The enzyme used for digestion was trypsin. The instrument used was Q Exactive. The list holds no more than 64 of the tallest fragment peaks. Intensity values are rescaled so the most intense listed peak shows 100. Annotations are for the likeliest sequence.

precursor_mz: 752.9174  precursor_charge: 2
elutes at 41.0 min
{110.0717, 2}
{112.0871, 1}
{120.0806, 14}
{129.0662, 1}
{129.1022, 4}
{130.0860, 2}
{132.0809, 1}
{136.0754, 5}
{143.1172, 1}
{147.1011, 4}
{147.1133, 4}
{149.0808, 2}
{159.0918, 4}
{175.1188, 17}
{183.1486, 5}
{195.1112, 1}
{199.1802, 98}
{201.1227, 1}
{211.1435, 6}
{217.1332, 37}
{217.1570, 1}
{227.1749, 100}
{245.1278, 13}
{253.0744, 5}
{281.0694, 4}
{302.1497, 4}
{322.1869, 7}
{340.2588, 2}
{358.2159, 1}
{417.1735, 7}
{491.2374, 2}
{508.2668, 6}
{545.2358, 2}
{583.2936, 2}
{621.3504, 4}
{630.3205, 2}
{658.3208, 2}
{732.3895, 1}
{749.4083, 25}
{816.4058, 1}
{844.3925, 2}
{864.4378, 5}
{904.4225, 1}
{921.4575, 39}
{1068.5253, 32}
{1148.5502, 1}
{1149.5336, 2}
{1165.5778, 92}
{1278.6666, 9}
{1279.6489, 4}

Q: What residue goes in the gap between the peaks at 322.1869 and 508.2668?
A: Taking the difference yields 186.0799, in agreement with tryptophan (W), residue mass 186.0793.

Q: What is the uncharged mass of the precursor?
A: 1503.820 Da [(m/z − 1.00728) × 2].

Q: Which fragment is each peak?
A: 175.1188 is y1 +R | 322.1869 is y2 +F | 508.2668 is y3 +W | 621.3504 is y4 +L | 749.4083 is y5 +Q | 864.4378 is y6 +D | 921.4575 is y7 +G | 1068.5253 is y8 +F | 1165.5778 is y9 +P | 583.2936 is y9 2+ | 1278.6666 is y10 +I | 227.1749 is b2 +LI | 340.2588 is b3 +I | 491.2374 is y3-NH3 | 732.3895 is y5-NH3 | 904.4225 is y7-NH3 | 1148.5502 is y9-NH3 | 199.1802 is a2 | 183.1486 is internal-IP-CO | 211.1435 is internal-IP | 217.1332 is internal-PF-CO | 245.1278 is internal-PF | 302.1497 is internal-PFG | 417.1735 is internal-PFGD | 545.2358 is internal-PFGDQ | 658.3208 is internal-PFGDQL | 112.0871 is imm(R-NH3) | 120.0806 is imm(F) | 159.0918 is imm(W)

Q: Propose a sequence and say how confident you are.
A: LIIPFGDQLWFR
Assignment confidence: near certain, 99%

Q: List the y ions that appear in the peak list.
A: y1, y2, y3, y4, y5, y6, y7, y8, y9 and y10.